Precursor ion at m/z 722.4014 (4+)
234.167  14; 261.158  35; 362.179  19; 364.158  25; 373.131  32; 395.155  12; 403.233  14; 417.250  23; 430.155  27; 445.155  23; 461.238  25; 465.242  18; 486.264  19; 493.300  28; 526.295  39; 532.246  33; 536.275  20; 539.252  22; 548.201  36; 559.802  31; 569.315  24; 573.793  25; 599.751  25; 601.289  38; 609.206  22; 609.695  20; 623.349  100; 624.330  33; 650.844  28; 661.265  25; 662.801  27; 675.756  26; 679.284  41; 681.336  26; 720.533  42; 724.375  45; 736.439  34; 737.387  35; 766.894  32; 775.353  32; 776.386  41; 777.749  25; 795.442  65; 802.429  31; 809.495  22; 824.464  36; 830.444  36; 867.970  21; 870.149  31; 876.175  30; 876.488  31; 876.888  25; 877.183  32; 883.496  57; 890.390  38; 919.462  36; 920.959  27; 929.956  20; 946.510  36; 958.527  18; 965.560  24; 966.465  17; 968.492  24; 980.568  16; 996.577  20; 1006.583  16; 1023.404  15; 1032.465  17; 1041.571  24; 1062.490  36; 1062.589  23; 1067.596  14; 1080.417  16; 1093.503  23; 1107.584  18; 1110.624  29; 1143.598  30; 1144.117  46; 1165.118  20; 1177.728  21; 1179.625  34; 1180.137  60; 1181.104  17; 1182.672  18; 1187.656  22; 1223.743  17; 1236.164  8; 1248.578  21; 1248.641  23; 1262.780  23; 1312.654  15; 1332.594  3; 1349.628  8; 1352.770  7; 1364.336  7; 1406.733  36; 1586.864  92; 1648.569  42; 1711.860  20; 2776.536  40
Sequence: IFGVLAVDTLRDPHEINIFLPHEIK
Confidence in the match: near certain, 99%
Chemical formula: C135H212N34O36
Matched intensity: 18%
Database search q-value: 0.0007
Protein: EF-hand calcium-binding domain-containing protein 5 (Efcab5, A0JP43)
Precursor neutral mass: 2885.576 Da
Stretches of unproven order: I1-F2, G3-V4, L5-A6, V7-D12, P13-H14, E15-I16, H22-E23, I24-K25
Fragment assignments:
* 526.295 = y4
* 623.349 = y5
* 736.439 = y6
* 883.496 = y7
* 996.577 = y8
* 1110.624 = y9
* 1352.770 = y11
* 1586.864 = y13
* 1143.598 = y19++
* 261.158 = b2
* 417.250 = b4
* 876.488 = b23+++

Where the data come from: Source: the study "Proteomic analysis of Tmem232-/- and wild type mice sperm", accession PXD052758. Taxonomy: Mus musculus. Proteins were proteolysed with trypsin. What were the spectra measured on? timsTOF Pro. Note that fragments of known charge are reported as if singly charged.